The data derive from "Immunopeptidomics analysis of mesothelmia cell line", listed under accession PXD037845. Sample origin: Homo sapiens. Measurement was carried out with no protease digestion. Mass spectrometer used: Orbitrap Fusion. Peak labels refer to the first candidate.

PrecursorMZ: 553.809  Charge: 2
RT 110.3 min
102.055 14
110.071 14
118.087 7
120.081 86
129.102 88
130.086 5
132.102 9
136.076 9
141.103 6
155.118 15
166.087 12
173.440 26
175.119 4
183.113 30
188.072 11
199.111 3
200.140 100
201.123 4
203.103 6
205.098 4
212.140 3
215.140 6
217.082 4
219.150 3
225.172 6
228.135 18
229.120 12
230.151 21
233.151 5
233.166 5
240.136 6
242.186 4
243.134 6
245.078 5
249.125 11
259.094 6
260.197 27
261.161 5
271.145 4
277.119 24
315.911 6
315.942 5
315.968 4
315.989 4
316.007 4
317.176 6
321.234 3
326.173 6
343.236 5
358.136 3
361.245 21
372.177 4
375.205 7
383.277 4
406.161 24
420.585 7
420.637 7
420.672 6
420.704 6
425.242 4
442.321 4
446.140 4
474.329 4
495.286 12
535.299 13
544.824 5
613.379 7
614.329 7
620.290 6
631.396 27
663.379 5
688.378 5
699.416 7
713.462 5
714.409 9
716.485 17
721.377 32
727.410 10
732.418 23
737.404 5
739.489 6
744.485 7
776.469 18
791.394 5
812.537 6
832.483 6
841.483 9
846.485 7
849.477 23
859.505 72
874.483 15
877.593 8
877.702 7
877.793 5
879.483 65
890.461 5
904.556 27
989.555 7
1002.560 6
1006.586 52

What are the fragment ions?
102.06 (immonium E), 120.08 (immonium F), 132.10 (y1), 200.14 (a2), 228.14 (b2), 242.19 (y2-H2O), 260.20 (y2), 343.24 (y3-H2O), 361.25 (y3), 372.18 (int(EEL)), 375.21 (b3), 406.16 (int(FEE)), 474.33 (y4), 714.41 (y6-H2O), 732.42 (y6), 879.48 (y7)

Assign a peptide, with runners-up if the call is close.
NLFEELTKL (99%)

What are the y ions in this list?
y1, y2, y3, y4, y6 and y7.

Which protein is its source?
Golgi-specific brefeldin A-resistance guanine nucleotide exchange factor 1 (GBF1, Q92538), residues 551 to 559.

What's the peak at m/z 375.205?
m/z 375.205 = b3; the first 3 residues (NLF), charge 1+.